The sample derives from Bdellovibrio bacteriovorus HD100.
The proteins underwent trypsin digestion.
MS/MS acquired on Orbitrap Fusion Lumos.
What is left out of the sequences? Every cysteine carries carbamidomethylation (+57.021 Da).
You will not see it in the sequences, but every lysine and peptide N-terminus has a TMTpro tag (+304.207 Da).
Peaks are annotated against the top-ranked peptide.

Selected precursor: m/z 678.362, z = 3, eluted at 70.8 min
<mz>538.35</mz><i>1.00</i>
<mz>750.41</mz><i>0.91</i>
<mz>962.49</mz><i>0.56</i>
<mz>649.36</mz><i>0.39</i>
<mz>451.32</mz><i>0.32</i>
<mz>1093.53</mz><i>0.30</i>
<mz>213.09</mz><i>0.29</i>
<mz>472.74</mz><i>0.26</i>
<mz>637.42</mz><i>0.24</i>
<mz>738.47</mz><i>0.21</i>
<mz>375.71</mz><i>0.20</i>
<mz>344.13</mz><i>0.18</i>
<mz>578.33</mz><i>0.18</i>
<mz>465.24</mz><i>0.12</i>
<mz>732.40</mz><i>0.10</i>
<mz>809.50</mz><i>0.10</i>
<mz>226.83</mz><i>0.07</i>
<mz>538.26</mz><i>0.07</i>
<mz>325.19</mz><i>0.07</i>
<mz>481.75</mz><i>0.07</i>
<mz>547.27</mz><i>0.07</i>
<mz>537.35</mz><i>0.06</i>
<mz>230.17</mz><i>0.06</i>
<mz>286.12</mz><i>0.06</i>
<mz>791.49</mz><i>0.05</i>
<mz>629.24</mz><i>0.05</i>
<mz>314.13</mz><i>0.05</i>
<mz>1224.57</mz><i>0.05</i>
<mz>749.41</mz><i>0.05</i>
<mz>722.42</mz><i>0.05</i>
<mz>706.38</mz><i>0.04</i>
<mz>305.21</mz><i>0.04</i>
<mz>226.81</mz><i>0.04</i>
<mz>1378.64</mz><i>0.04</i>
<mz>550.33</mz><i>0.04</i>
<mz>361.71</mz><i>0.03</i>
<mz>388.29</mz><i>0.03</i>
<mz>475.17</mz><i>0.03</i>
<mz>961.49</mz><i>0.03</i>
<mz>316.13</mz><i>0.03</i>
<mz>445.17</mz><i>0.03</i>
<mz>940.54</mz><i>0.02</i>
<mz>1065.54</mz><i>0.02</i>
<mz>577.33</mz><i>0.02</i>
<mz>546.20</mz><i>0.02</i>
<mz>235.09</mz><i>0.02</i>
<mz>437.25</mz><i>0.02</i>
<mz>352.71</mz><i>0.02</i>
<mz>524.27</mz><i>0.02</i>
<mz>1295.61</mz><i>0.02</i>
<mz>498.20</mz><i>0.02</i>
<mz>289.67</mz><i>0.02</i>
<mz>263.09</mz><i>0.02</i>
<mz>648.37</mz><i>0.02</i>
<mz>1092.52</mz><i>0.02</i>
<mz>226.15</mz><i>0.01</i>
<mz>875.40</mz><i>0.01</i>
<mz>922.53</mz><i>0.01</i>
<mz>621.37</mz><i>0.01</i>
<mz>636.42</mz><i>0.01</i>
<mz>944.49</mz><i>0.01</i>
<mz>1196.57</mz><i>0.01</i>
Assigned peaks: internal-PD 213.09 | internal-MM-CO 235.09 | internal-MM 263.09 | whole tag 305.21 | internal-TPD 314.13 | internal-PDM 344.13 | a1 437.25 | internal-TPDM 445.17 | y1 451.32 | b1 465.24 | internal-PDMM 475.17 | y2 538.35 | internal-PDMMA 546.20 | a2 550.33 | b2 578.33 | a3 621.37 | y3 637.42 | b3 649.36 | a4 722.42 | b4-H2O 732.40 | y4 738.47 | b4 750.41 | y5-H2O 791.49 | y5 809.50 | y6-H2O 922.53 | y6 940.54 | b6-H2O 944.49 | b6 962.49 | a7 1065.54 | b7 1093.53 | a8 1196.57 | b8 1224.57 | b9 1295.61 | b10-H2O 1378.64
Candidate peptides:
1) CIATPDMMATVSK [firm]
Modified residues: only the fixed ones; Molecular formula: C74[13C]14H151N17[15N]4O26S3; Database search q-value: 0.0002; Source protein: Large ribosomal subunit protein uL1 (rplA, Q6MJ04); Protein positions: 112-124; Taxon: Bdellovibrio bacteriovorus; Precursor neutral mass: 2032.064 Da; Order taken from the database: P5-D6